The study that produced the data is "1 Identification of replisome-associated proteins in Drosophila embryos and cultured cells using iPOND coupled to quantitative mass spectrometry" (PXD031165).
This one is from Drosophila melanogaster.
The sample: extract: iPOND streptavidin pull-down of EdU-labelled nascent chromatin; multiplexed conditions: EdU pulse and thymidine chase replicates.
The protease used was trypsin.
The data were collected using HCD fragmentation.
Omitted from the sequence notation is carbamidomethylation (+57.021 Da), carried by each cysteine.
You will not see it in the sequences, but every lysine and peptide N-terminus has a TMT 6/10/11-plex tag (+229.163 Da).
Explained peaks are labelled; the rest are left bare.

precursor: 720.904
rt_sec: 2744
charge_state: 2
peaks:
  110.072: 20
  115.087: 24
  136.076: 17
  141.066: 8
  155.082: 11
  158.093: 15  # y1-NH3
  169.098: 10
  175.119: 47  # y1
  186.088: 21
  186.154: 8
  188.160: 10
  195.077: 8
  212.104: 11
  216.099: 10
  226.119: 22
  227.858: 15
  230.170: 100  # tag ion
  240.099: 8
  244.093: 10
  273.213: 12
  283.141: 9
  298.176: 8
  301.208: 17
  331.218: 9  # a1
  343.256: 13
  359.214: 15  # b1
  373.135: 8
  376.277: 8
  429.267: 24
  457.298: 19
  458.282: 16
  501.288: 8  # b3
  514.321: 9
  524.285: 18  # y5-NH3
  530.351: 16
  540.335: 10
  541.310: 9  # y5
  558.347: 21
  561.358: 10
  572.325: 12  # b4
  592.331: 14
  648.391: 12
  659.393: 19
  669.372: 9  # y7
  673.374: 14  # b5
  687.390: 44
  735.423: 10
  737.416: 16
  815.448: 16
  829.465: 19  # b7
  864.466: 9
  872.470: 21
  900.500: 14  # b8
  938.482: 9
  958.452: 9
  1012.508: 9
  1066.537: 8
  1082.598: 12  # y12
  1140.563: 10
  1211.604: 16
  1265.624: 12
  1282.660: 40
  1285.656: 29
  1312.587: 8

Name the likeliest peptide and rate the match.
EAAATVGAPPATR (prob. 99%)